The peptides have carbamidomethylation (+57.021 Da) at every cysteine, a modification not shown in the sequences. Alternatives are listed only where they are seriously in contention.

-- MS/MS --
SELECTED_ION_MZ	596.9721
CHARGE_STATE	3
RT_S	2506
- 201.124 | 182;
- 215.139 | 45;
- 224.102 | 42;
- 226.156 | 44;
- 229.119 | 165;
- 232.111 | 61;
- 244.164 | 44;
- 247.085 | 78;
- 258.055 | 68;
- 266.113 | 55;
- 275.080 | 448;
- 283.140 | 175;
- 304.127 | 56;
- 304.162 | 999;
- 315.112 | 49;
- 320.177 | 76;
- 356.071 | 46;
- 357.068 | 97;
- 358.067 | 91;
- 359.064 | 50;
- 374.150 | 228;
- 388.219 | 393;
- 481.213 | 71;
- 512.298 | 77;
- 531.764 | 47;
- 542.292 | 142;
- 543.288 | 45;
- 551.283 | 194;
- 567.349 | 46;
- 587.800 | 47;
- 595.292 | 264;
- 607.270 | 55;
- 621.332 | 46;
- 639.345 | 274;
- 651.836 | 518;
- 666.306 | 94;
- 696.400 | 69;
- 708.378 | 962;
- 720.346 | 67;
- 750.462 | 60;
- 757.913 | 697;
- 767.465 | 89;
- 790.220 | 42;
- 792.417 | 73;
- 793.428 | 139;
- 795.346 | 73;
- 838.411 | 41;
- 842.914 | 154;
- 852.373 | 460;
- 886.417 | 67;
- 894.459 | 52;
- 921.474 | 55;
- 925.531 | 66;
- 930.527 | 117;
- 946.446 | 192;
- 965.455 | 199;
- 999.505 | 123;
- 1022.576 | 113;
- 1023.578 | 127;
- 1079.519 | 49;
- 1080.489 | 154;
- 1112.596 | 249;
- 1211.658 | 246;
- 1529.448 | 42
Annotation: LS internal (201.124); a2 (247.085); b2-NH3 (258.055); b2 (275.080); y2 (304.162); b3 (374.150); y10²⁺ (595.292); y5 (607.270); y11²⁺ (651.836); y12²⁺ (708.378); y6 (720.346); y13²⁺ (757.913); y8 (946.446)
Candidate: NCVLLSRPEISTDER (secure, 99%)
Mods: only the fixed ones | Chemical formula: C73H125N23O27S | Calculated monoisotopic mass: 1787.8836 Da | Cleavages seen: 8 of 14 | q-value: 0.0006 | Source protein: Protein transport protein Sec24D (SEC24D, O94855) | Protein positions: 852-866 | Species: Homo sapiens | Observed mass: 1787.894 Da | Order not shown by the fragments: N1-C2, S6-R7, P8-E9, S11-D13, E14-R15

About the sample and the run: The sample comes from Homo sapiens. Conditions of this sample: strain: HEK293T; material: cells; genotype: HER2 overexpression. Protein digestion was performed with trypsin. Instrument = Q Exactive; fragmentation = HCD.